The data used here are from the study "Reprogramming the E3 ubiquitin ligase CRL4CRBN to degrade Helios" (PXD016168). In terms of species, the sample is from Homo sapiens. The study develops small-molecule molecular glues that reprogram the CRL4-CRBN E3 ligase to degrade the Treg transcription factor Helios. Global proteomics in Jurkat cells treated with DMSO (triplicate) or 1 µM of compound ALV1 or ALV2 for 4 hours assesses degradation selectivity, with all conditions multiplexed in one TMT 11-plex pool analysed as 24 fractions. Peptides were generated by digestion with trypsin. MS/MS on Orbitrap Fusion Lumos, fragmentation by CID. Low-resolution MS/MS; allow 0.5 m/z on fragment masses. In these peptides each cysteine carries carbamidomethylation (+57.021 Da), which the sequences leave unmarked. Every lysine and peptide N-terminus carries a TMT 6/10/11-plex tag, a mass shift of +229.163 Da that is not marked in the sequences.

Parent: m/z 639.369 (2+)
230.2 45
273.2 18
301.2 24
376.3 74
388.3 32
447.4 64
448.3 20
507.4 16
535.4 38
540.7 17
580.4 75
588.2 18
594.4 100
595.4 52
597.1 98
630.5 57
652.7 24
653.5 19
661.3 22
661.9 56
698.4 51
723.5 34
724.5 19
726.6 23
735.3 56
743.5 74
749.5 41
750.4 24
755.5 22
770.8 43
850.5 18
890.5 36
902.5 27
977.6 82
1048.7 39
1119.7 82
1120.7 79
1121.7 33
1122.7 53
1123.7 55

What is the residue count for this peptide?
Residues: 7.

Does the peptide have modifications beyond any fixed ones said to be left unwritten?
The answer is no.

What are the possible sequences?
ASFYGFK (99%)

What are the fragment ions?
977.6 y6 | 580.4 y3 | 376.3 y1 | 743.5 y4 | 630.5 p-H2O^2 | 698.4 b4 | 535.4 b3 | 890.5 y5 | 388.3 b2 | 902.5 b6 | 301.2 b1 | 755.5 b5 | 273.2 a1 | 507.4 a3

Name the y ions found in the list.
y1, y3, y4, y5 and y6.

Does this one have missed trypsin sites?
No missed sites.

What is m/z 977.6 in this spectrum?
m/z 977.6 is assigned as y6, that is, the last 6 residues (SFYGFK), charge 1+.